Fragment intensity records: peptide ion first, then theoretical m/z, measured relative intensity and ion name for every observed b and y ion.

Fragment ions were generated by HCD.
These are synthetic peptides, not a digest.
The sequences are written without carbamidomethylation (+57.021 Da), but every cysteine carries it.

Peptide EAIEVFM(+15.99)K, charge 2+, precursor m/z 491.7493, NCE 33
147.113 57 y1
201.087 44 b2
294.148 64 y2
314.171 8 b3
441.217 100 y3
540.285 81 y4
669.328 75 y5

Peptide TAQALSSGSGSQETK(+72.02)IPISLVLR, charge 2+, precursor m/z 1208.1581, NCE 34
173.092 4 b2
175.119 8 y1
288.203 5 y2
301.151 14 b3
372.188 18 b4
387.271 5 y3
485.272 5 b5
500.355 3 y4
572.304 2 b6
587.388 11 y5
659.336 1 b7
700.472 1 y6
797.524 100 y7
803.389 1 b9
910.608 16 y8
1075.501 1 b12
1110.724 9 y9
1211.772 13 y10
1305.592 1 b14
1340.815 9 y11
1468.873 5 y12
1555.905 6 y13
1612.927 10 y14
1699.959 6 y15
1756.980 9 y16
1844.012 7 y17
1931.044 11 y18

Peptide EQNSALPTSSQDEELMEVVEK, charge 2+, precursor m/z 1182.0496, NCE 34
147.113 16 y1
258.108 52 b2
276.155 29 y2
372.151 21 b3
375.224 38 y3
459.183 14 b4
474.292 32 y4
530.221 30 b5
603.335 28 y5
643.305 14 b6
734.375 37 y6
847.459 31 y7
860.901 13 y15++
917.443 3 y16++
976.502 16 y8
1105.545 19 y9
1220.572 20 y10
1435.662 18 y12
1522.694 17 y13
1623.742 10 y14
1720.795 100 y15
1833.879 8 y16

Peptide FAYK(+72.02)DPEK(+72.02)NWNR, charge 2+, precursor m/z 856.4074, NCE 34
175.119 16 y1
219.113 12 b2
289.162 4 y2
382.176 3 b3
475.241 5 y3
508.251 5 y7++
582.292 1 b4
589.284 8 y4
697.319 3 b5
789.400 11 y5
918.443 3 y6
1015.496 100 y7
1130.522 34 y8
1330.639 11 y9
1493.702 6 y10

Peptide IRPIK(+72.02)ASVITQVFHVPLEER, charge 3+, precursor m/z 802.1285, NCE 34
175.119 22 y1
270.192 6 b2
304.162 24 y2
340.726 3 b5++
376.245 4 b6++
419.761 5 b7++
440.238 7 y7++
469.295 6 b8++
480.329 3 b4
513.772 4 y8++
525.837 6 b9++
546.288 3 y4
563.306 2 y9++
576.361 9 b10++
640.390 9 b11++
643.341 100 y5
677.859 2 y11++
680.445 5 b5
689.924 5 b12++
742.409 42 y6
751.482 5 b6
831.988 12 b14++
838.515 11 b7
879.468 47 y7
881.522 6 b15++
937.583 33 b8
1026.537 49 y8
1050.667 20 b9
1068.097 2 y18++
1125.605 17 y9
1151.715 12 b10
1253.664 8 y10
1279.773 17 b11
1354.711 10 y11
1378.842 14 b12
1467.795 3 y12
1525.910 29 b13

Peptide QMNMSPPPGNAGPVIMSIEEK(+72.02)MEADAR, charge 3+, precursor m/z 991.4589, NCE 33
175.119 37 y1
246.156 100 y2
361.183 24 y3
432.220 24 y4
561.263 20 y5
692.303 30 y6
892.419 21 y7
1021.462 44 y8
1142.551 31 y21++
1150.505 43 y9
1191.077 14 y22++
1263.589 24 y10
1350.621 33 y11
1481.661 17 y12

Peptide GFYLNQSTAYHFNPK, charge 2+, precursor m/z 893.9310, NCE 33
147.113 19 y1
205.097 24 b2
244.166 69 y2
358.208 26 y3
368.160 100 b3
481.245 10 b4
505.277 28 y4
642.336 51 y5
653.812 11 y11++
805.399 32 y6
876.436 32 y7
977.484 43 y8
1064.516 88 y9
1192.575 30 y10
1306.617 76 y11
1419.702 28 y12
1582.765 7 y13

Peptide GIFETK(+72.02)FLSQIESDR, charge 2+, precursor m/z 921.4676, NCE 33
171.113 11 b2
175.119 34 y1
290.146 5 y2
318.181 16 b3
377.178 26 y3
447.224 5 b4
448.232 1 b7++
506.221 24 y4
548.271 3 b5
619.305 20 y5
747.363 16 y6
748.388 7 b6
834.395 81 y7
836.415 4 y13++
895.456 4 b7
947.479 64 y8
1094.548 100 y9
1294.664 42 y10
1395.711 39 y11
1524.754 15 y12
1671.822 5 y13

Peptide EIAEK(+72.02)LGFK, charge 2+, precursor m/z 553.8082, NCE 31
147.113 41 y1
243.134 24 b2
294.181 22 y2
332.705 2 y5++
351.203 38 y3
397.226 3 y6++
407.221 1 b7++
432.745 7 y7++
464.287 39 y4
489.287 4 y8++
643.330 2 b5
664.403 41 y5
793.445 39 y6
864.483 100 y7